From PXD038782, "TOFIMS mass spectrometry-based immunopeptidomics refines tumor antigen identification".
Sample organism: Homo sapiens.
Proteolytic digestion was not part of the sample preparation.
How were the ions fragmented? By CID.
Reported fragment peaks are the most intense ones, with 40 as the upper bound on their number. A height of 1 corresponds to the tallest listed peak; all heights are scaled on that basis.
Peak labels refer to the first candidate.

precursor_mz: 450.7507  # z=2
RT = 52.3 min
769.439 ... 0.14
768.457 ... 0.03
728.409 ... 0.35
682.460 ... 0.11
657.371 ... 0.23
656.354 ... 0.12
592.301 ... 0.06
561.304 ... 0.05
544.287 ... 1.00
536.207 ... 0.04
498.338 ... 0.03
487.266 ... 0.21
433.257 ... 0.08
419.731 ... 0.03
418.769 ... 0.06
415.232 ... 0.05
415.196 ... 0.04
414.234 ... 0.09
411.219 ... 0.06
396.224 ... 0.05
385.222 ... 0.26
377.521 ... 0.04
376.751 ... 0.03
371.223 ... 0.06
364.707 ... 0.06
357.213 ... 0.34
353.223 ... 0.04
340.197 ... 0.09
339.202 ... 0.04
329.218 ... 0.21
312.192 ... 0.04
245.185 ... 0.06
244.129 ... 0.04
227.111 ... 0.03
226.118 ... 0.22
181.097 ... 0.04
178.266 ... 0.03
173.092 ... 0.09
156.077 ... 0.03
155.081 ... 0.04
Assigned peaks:
b2-H2O 155.081
y1 156.077
b2 173.092
b3-H2O 226.118
y2 227.111
b3 244.129
a4 329.218
b4-H2O 339.202
y3 340.197
b4 357.213
y7++ 364.707
b5-H2O 396.224
b5 414.234
y8++ 415.232
y4 487.266
y5 544.287
b6 561.304
y6 657.371
y7 728.409
Suggested sequence: ATALGFLAH, probability 99%
Formula: C42H65N11O11
Error: +0.4 ppm
Bonds covered: 8 of 8
Species: Homo sapiens
Neutral mass: 899.487 Da